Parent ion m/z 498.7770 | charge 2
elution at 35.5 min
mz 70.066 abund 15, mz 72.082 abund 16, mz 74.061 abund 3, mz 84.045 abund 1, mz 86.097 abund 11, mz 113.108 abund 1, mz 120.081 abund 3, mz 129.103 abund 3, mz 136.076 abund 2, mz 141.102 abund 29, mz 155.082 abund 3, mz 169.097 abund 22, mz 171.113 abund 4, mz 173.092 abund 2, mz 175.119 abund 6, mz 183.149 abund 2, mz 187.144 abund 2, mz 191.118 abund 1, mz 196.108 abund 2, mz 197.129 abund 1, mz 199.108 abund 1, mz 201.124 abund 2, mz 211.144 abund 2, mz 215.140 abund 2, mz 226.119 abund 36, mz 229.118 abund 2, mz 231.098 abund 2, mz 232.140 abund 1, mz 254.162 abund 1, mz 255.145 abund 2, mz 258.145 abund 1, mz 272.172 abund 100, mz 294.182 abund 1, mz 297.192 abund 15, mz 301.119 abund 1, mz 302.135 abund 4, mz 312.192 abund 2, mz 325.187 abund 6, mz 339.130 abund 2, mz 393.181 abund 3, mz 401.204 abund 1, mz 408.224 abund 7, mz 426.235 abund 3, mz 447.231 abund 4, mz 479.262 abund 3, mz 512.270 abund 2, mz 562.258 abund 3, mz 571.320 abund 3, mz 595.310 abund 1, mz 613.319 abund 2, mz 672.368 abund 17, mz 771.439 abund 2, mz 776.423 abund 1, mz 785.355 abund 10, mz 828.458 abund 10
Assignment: [Delta:H(2)C(2)]-AAGVTALDPR
Estimated confidence: fairly high, 90%
Modifications: an acetaldehyde adduct on the N-terminus | Calculated mass: 995.5400 Da | Cleavages seen: 6 of 9 | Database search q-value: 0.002 | Protein match: Phosphoribulokinase (prk, P37101) | Species: Synechocystis sp. | Measured neutral mass: 995.539 Da | Residues the ladder does not order: A1-A2, A6-D8
Fragment annotation:
mz 70.066 abund 15 P immonium, mz 72.082 abund 16 V immonium, mz 74.061 abund 3 T immonium, mz 84.045 abund 1 ?, mz 86.097 abund 11 L/I immonium, mz 113.108 abund 1 ?, mz 120.081 abund 3 ?, mz 129.103 abund 3 ?, mz 136.076 abund 2 ?, mz 141.102 abund 29 a(2)+, mz 155.082 abund 3 int. TA-H2O, mz 169.097 abund 22 b(2)+, mz 171.113 abund 4 ?, mz 173.092 abund 2 int. TA, mz 175.119 abund 6 y(1)+, mz 183.149 abund 2 ?, mz 187.144 abund 2 ?, mz 191.118 abund 1 ?, mz 196.108 abund 2 ?, mz 197.129 abund 1 ?, mz 199.108 abund 1 ?, mz 201.124 abund 2 int. VT, mz 211.144 abund 2 ?, mz 215.140 abund 2 ?, mz 226.119 abund 36 b(3)+, mz 229.118 abund 2 int. LD, mz 231.098 abund 2 ?, mz 232.140 abund 1 ?, mz 254.162 abund 1 y(2)-H2O+, mz 255.145 abund 2 y(2)-NH3+, mz 258.145 abund 1 int. GVT, mz 272.172 abund 100 y(2)+, mz 294.182 abund 1 ?, mz 297.192 abund 15 a(4)+, mz 301.119 abund 1 ?, mz 302.135 abund 4 ?, mz 312.192 abund 2 ?, mz 325.187 abund 6 b(4)+, mz 339.130 abund 2 ?, mz 393.181 abund 3 ?, mz 401.204 abund 1 int. TALD, mz 408.224 abund 7 b(5)-H2O+, mz 426.235 abund 3 b(5)+, mz 447.231 abund 4 ?, mz 479.262 abund 3 b(6)-H2O+, mz 512.270 abund 2 ?, mz 562.258 abund 3 ?, mz 571.320 abund 3 y(5)+, mz 595.310 abund 1 ?, mz 613.319 abund 2 ?, mz 672.368 abund 17 y(6)+, mz 771.439 abund 2 y(7)+, mz 776.423 abund 1 ?, mz 785.355 abund 10 ?, mz 828.458 abund 10 y(8)+

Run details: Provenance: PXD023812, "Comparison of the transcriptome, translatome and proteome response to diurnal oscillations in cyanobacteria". organism=Synechocystis sp. PCC 6803 substr. GT-I. Recorded for this sample: strain: PCC 6803 substrain GT-I; material: cells; medium: BG-11; setting: turbidostat photobioreactor, artificial day-night light regime, 7% CO2. Proteins were cut into peptides with trypsin. The instrument was Q Exactive HF, and the fragmentation method was HCD.